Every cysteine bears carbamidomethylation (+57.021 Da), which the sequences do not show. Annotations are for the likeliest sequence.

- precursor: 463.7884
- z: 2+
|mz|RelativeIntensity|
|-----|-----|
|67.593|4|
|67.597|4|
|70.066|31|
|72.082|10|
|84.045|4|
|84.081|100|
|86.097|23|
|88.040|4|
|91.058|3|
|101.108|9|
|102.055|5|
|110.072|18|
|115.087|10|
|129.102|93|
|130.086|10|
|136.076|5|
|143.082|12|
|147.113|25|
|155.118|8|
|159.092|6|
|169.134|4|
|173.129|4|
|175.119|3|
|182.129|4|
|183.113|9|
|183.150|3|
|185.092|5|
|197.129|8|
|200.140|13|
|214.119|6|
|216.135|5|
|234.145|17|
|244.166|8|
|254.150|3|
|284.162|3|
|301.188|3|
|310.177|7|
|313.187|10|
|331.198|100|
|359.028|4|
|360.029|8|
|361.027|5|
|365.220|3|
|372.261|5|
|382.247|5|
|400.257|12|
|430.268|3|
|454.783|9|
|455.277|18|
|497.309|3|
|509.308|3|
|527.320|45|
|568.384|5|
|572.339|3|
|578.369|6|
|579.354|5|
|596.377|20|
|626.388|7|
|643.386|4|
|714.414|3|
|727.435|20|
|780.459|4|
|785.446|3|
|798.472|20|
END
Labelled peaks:
331.198	y3
84.081	imm K-NH3
129.102	y1-H2O
527.320	y5
70.066	imm P
147.113	y1
727.435	y7
798.472	y8
596.377	b6
455.277	precursor-NH3^2
234.145	y2
200.140	b2
400.257	b4
130.086	y1-NH3
313.187	y3-H2O
72.082	imm V
454.783	precursor-H2O^2
101.108	a1
183.113	b2-NH3
197.129	int. VP
626.388	y6
578.369	b6-H2O
579.354	b6-NH3
372.261	a4
216.135	y2-H2O
568.384	a6
382.247	b4-H2O
185.092	int. PS
780.459	b8
169.134	int. VP-CO
182.129	b2-H2O
497.309	b5
509.308	y5-H2O
301.188	b3
430.268	y4
284.162	b3-NH3
Sequence: KATVPVPSK [near certain]
PTMs: none
Elemental formula: C42H75N11O12
Mass error: +2.8 ppm
Explained intensity: 79%
Bonds covered: 8 of 8
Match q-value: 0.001
Observed mass: 925.562 Da
Order not fixed by the main ion series: none

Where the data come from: The origin of the sample is Drosophila melanogaster. Sample conditions: material: third instar larvae; genotype: mef2-Gal4 > UAS-Nep4A::roGFP (muscle overexpression of GFP-tagged Nep4); treatment: bait: Nep4A::roGFP; extract: anti-GFP pull-down, on-bead tryptic digest. Protein cleavage by trypsin. MS instrument: Q Exactive.